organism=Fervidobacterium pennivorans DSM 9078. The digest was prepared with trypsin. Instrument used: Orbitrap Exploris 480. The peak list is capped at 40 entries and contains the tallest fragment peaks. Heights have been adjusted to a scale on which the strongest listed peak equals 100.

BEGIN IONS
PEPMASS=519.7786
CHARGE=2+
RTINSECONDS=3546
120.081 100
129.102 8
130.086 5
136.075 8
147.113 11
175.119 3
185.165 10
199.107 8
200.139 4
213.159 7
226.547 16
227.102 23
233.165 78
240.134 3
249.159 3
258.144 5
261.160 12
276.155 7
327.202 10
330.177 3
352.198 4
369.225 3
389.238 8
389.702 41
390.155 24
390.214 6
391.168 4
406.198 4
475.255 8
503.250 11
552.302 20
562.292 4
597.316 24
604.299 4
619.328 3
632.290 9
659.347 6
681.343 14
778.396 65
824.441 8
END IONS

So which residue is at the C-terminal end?
Lysine (K).

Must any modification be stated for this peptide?
Nope.

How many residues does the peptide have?
Residues: 8.

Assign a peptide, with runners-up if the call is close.
* FLPEYLEK, confident, 99%

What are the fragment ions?
120.081 [imm. F]; 129.102 [y1-H2O]; 130.086 [y1-NH3]; 136.075 [imm. Y]; 147.113 [y1]; 199.107 [int. PE-CO]; 227.102 [int. PE]; 233.165 [a2]; 258.144 [y2-H2O]; 261.160 [b2]; 276.155 [y2]; 389.238 [y3]; 389.702 [y6++]; 406.198 [int. EYL]; 503.250 [int. LPEY]; 552.302 [y4]; 632.290 [int. PEYLE]; 681.343 [y5]; 778.396 [y6]
Further peaks fit a co-eluting peptide: IVNIPMPPR [z=2] - 175.119 [y1]; 213.159 [b2]; 327.202 [b3]; 369.225 [y3]; 597.316 [y5]; 824.441 [y7]